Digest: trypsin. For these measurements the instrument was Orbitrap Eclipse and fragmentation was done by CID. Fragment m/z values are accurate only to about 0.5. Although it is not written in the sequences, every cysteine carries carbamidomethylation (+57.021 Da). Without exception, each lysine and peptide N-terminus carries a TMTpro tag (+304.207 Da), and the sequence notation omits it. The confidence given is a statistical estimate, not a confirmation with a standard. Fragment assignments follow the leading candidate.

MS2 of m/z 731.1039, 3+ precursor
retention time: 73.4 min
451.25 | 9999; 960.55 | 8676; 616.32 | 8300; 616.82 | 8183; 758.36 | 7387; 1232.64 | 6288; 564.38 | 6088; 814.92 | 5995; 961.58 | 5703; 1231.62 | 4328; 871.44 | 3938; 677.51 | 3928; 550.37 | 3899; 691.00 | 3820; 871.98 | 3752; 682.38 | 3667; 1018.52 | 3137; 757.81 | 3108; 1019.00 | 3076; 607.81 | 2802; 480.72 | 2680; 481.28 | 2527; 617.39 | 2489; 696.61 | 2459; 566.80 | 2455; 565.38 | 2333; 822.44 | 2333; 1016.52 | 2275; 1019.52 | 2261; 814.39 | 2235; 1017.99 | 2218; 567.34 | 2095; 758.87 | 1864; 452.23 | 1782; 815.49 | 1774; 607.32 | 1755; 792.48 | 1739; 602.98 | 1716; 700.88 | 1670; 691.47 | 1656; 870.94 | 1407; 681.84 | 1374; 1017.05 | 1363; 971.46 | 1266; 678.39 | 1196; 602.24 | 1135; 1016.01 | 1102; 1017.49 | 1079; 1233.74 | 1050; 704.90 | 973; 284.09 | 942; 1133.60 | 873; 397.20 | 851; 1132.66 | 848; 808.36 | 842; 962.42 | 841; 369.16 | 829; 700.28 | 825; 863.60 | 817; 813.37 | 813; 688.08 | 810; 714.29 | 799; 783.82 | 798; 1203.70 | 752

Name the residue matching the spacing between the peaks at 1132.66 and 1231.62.
The gap amounts to 98.96; the matching residue is valine (V) at residue mass 99.07.

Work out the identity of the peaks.
451.25 -> y1 +K, 564.38 -> y2 +L, 677.51 -> y3 +L, 792.48 -> y4 +D, 863.60 -> y5 +A, 960.55 -> y6 +P, 480.72 -> y6²⁺, 1203.70 -> y9 +GSV, 602.24 -> y9²⁺, 1132.66 -> b8, 566.80 -> b8²⁺, 1231.62 -> b9 +V, 616.32 -> b9²⁺, 700.88 -> b11²⁺ +PA, 758.36 -> b12²⁺ +D, 814.92 -> b13²⁺ +L, 871.44 -> b14²⁺ +L, 971.46 -> b6-NH3, 607.32 -> b9-H2O²⁺, 691.47 -> b11-H2O²⁺ or a3, 452.23 -> y1 13C, 565.38 -> y2 13C, 678.39 -> y3 13C, 961.58 -> y6 13C

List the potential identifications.
EREVVAGSVPADLLK
Posterior probability: 0.99